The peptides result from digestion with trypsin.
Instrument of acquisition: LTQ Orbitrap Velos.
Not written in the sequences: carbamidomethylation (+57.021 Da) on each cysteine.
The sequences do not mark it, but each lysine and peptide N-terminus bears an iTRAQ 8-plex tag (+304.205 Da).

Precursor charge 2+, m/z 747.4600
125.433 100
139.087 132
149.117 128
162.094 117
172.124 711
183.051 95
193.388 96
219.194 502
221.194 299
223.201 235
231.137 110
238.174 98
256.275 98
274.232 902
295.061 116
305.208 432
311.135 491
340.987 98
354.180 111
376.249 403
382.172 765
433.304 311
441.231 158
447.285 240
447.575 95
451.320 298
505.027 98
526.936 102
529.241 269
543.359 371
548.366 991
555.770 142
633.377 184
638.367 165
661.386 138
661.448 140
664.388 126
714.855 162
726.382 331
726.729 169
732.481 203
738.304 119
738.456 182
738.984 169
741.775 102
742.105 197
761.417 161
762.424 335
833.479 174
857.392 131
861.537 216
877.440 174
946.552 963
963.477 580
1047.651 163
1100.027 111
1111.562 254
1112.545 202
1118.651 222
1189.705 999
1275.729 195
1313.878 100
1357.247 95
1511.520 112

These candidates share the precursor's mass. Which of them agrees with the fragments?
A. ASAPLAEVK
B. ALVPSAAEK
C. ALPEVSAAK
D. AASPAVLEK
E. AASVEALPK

E
Matching the b and y ions to the spectrum gives 3 for A, 3 for B, 3 for C, 5 for D and 13 for E.

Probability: 0.99
Marked peaks: y1 (451.320); y2 (548.366); y3 (661.448); y4 (732.481); y5 (861.537); y7 (1047.651); y8 (1118.651); b1 (376.249); b2 (447.285); b4 (633.377); b5 (762.424); b6 (833.479); b7 (946.552); y1-H2O (433.304); p-H2O 2+ (738.456)